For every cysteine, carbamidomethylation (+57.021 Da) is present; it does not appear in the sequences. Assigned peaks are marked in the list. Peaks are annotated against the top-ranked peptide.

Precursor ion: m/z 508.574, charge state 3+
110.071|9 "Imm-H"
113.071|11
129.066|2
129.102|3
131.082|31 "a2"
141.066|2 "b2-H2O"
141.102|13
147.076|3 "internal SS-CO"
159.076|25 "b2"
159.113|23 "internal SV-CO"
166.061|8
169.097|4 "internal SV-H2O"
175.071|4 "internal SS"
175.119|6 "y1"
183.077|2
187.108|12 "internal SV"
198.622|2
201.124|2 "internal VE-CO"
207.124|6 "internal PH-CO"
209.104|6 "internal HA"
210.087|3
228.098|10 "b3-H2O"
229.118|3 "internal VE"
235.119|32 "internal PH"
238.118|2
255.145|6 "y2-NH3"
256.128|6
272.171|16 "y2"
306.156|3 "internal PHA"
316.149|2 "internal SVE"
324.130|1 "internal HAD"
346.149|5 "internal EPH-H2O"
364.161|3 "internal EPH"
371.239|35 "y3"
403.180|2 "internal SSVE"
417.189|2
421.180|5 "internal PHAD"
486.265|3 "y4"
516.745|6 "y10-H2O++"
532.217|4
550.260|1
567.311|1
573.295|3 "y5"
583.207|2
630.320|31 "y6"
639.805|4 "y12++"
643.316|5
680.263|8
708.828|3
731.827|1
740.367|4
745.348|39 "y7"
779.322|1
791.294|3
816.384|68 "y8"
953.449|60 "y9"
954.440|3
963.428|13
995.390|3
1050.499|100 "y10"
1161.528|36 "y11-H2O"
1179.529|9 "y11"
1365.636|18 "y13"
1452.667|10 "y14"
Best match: ASSVEPHADGSDVPR
How sure: near certain
Theoretical neutral mass: 1522.7012 Da; Matched intensity: 86%; Species: Sordaria macrospora; Observed mass: 1522.700 Da; Residues whose order the peaks leave open: none

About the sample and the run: Taxonomy: Sordaria macrospora. Conditions of this sample: strain: R19027 (wild type); genotype: wild type; genome: PRJNA391581; material: mycelium; time: 7 days; medium: BMM liquid medium; method: trypsin digestion, pH 8. The protease used was trypsin.